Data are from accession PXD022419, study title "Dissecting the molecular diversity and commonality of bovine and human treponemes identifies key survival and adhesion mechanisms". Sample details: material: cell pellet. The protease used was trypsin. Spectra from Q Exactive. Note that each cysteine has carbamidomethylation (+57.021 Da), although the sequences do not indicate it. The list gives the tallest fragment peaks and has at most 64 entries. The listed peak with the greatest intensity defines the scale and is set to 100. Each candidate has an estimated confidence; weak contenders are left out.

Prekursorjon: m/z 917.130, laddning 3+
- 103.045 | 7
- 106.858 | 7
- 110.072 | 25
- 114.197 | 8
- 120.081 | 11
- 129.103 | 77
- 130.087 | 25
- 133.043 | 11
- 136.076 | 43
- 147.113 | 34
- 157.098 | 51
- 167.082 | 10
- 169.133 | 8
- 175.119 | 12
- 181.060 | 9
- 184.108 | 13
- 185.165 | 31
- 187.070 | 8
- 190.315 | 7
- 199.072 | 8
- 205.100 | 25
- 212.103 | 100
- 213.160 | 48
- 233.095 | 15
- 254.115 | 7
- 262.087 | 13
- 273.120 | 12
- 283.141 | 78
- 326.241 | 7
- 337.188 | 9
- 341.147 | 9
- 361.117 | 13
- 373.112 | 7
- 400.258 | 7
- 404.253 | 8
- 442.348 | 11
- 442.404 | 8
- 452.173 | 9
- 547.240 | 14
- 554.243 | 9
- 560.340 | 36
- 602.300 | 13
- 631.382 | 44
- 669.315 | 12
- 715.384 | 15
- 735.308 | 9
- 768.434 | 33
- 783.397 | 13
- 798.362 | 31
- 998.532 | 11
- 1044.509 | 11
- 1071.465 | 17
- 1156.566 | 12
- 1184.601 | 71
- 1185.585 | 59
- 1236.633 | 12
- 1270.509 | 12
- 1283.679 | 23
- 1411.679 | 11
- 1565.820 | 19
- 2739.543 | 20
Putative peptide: (-17.03)-QAASEKAECLLPNAVGEMVHAGVGSIK
Reliability: firm, 99%
Modifications: cyclisation to pyroglutamate on the N-terminus | Chemical formula: C117H193N33O39S2 | Theoretical neutral mass: 2748.3575 Da | Matched intensity: 47% | Cleavages seen: 14 of 26 | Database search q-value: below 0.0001 | Observed mass: 2748.368 Da
Identified fragments:
- 103.045 | 7 none
- 106.858 | 7 none
- 110.072 | 25 H immonium
- 114.197 | 8 none
- 120.081 | 11 none
- 129.103 | 77 y1-H2O
- 130.087 | 25 y1-NH3
- 133.043 | 11 C(cam) immonium
- 136.076 | 43 none
- 147.113 | 34 y1
- 157.098 | 51 none
- 167.082 | 10 none
- 169.133 | 8 none
- 175.119 | 12 none
- 181.060 | 9 none
- 184.108 | 13 none
- 185.165 | 31 none
- 187.070 | 8 none
- 190.315 | 7 none
- 199.072 | 8 none
- 205.100 | 25 none
- 212.103 | 100 none
- 213.160 | 48 none
- 233.095 | 15 none
- 254.115 | 7 b3
- 262.087 | 13 none
- 273.120 | 12 none
- 283.141 | 78 internal PNA
- 326.241 | 7 none
- 337.188 | 9 none
- 341.147 | 9 b4
- 361.117 | 13 internal AEC
- 373.112 | 7 none
- 400.258 | 7 none
- 404.253 | 8 y4
- 442.348 | 11 none
- 442.404 | 8 none
- 452.173 | 9 b5-H2O
- 547.240 | 14 none
- 554.243 | 9 none
- 560.340 | 36 y6
- 602.300 | 13 none
- 631.382 | 44 y7
- 669.315 | 12 b7
- 715.384 | 15 none
- 735.308 | 9 none
- 768.434 | 33 y8
- 783.397 | 13 b15++
- 798.362 | 31 b8
- 998.532 | 11 y10
- 1044.509 | 11 none
- 1071.465 | 17 b10
- 1156.566 | 12 none
- 1184.601 | 71 y12
- 1185.585 | 59 none
- 1236.633 | 12 none
- 1270.509 | 12 none
- 1283.679 | 23 y13
- 1411.679 | 11 none
- 1565.820 | 19 y16
- 2739.543 | 20 none